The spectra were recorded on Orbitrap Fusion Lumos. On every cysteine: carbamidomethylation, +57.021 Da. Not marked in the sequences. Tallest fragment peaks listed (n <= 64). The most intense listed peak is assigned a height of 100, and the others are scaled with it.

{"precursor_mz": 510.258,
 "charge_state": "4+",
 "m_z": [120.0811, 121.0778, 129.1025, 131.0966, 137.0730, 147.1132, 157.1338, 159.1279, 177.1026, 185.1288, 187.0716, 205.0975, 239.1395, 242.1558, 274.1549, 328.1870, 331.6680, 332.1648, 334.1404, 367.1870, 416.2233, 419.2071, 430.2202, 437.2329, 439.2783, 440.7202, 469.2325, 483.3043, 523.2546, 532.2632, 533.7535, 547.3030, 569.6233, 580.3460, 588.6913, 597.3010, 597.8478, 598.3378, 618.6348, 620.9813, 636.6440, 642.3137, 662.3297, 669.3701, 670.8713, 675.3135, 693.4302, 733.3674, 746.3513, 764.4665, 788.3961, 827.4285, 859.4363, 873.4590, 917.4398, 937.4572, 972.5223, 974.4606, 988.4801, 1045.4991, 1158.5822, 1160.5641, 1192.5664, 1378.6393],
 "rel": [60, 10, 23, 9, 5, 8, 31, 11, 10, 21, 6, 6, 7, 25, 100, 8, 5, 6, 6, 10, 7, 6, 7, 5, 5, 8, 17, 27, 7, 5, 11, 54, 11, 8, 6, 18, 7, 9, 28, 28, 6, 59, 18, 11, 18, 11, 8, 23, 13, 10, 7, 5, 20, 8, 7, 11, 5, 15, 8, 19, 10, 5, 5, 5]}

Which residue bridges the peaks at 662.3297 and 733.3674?
Spacing 71.0377 -> alanine (A), residue mass 71.0371.

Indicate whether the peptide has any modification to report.
Yes - oxidation on M3 and oxidation on M15.

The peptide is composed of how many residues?
The peptide is 17 residues long.

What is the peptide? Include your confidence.
LAM(+15.99)IREELEGFADPM(+15.99)RK (very strong)

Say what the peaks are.
* 120.08 = imm F
* 129.10 = y1-H2O
* 147.11 = y1
* 157.13 = a2
* 177.10 = internal-GF-CO
* 185.13 = b2
* 187.07 = internal-EG
* 205.10 = internal-GF
* 242.16 = y4-CH4SO++
* 274.15 = y4++
* 331.67 = y5++
* 332.16 = b3
* 334.14 = internal-EGF
* 367.19 = y6++
* 430.22 = b7++
* 437.23 = y8-CH4SO++
* 440.72 = y7++
* 469.23 = y8++
* 483.30 = y4-CH4SO
* 533.75 = y9++
* 547.30 = y4
* 569.62 = y14+++
* 598.34 = y5-CH4SO
* 618.63 = y15+++
* 642.31 = y16+++
* 662.33 = y5
* 669.37 = y6-CH4SO
* 733.37 = y6
* 859.44 = b7
* 873.46 = y8-CH4SO
* 937.46 = y8
* 972.52 = b8
* 1158.58 = b10

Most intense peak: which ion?
m/z 274.1549: y4++, the last 4 residues (PMRK), charge 2+.

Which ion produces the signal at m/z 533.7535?
It is y9++ at m/z 533.7535: the last 9 residues (EGFADPMRK), charge 2+.

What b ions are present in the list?
b2, b3, b7, b8 and b10.